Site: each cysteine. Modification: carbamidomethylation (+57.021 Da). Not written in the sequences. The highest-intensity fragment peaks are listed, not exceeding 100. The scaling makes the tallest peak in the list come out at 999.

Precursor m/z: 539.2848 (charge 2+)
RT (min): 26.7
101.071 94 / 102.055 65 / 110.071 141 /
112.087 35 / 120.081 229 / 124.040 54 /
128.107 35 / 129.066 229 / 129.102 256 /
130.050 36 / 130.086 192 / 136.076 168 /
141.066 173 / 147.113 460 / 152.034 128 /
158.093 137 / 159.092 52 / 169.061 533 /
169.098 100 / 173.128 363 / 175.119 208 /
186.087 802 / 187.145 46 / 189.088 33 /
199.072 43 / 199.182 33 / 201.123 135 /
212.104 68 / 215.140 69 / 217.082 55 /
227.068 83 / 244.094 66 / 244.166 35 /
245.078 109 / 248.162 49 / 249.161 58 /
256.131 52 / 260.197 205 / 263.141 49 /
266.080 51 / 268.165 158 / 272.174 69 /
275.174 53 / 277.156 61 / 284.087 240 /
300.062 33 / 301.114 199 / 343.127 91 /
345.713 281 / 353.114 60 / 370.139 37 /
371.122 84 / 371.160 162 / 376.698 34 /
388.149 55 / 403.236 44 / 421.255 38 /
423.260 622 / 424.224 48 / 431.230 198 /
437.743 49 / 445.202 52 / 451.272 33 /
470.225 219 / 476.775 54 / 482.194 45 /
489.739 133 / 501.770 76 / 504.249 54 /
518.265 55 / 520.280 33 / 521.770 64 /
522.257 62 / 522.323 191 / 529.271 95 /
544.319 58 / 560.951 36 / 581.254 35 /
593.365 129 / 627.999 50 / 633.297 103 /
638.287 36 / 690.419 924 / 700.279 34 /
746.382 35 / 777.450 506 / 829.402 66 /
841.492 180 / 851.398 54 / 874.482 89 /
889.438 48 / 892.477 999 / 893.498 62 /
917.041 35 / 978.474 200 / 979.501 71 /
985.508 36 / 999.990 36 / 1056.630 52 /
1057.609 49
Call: GQDSPAVYLK
How sure: firm, 99%
Modifications: none; Chemical formula: C48H76N12O16; Calculated monoisotopic mass: 1076.5502 Da; Precursor error: +4.5 ppm; Matched intensity: 58%; Organism: Homo sapiens; Stretches of unproven order: G1-Q2, A6-V7
What each peak is: y1 = 147.113, y2 = 260.197, y3 = 423.260, y5 = 593.365, y6 = 690.419, y6^2 = 345.713, y7 = 777.450, y8 = 892.477, b2 = 186.087, b3 = 301.114, b4 = 388.149, y1-H2O = 129.102, y1-NH3 = 130.086, y9-H2O^2 = 501.770, b2-NH3 = 169.061, b3-NH3 = 284.087, b4-H2O = 370.139, b4-NH3 = 371.122, a2 = 158.093, internal PA = 169.098, internal QD = 244.094, internal YL-CO = 249.161, internal SPA = 256.131, internal VY = 263.141, internal PAV = 268.165, internal YL = 277.156, internal PAVY = 431.230, imm. Q = 101.071, imm. Y = 136.076

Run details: In terms of species, the sample is from Homo sapiens. Precursor fragmentation: HCD.